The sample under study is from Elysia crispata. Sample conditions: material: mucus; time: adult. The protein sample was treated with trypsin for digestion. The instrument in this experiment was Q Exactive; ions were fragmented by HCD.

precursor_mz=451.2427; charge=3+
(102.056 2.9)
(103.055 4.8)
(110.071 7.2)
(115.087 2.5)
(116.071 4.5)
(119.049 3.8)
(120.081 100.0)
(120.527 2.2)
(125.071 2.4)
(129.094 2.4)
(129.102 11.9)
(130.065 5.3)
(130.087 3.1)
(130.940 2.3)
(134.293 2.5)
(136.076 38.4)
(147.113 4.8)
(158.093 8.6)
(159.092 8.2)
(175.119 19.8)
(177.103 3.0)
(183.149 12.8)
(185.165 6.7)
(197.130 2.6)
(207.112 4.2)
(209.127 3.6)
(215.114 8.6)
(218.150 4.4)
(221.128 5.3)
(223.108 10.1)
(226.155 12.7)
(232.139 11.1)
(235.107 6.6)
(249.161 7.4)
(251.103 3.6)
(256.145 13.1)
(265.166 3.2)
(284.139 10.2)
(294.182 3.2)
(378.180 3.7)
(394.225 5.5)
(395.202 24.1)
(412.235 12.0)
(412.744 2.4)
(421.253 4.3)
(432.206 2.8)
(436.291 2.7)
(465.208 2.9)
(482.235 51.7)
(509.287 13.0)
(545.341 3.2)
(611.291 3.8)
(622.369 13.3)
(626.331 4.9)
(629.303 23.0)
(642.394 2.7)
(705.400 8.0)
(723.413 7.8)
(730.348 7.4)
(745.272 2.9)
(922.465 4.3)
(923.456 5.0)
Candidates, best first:
* KPWPLTFSYGR	almost certain, 99%
Molecular formula: C66H94N16O15; Monoisotopic mass: 1350.7085 Da; Mass error: -1.6 ppm; Share of listed intensity explained: 76%; Protein: Fructose-bisphosphate aldolase (RRG08_045548, A0AAE1AD25)
Peak labels:
* 120.081 = imm(F)
* 136.076 = imm(Y)
* 158.093 = y(1)-17
* 159.092 = imm(W)
* 175.119 = y(1)
* 207.112 = FS-28 internal
* 209.127 = b(2)-17
* 215.114 = y(2)-17
* 223.108 = SY-28 internal
* 226.155 = b(2)
* 232.139 = y(2)
* 235.107 = FS internal
* 251.103 = SY internal
* 256.145 = PW-28 internal
* 284.139 = PW internal
* 378.180 = y(3)-17
* 394.225 = b(3)-18
* 395.202 = y(3)
* 412.235 = b(3)
* 465.208 = y(4)-17
* 482.235 = y(4)
* 509.287 = b(4)
* 611.291 = y(5)-18
* 622.369 = b(5)
* 629.303 = y(5)
* 705.400 = b(6)-18
* 723.413 = b(6)
* 730.348 = y(6)
* 923.456 = y(8)-17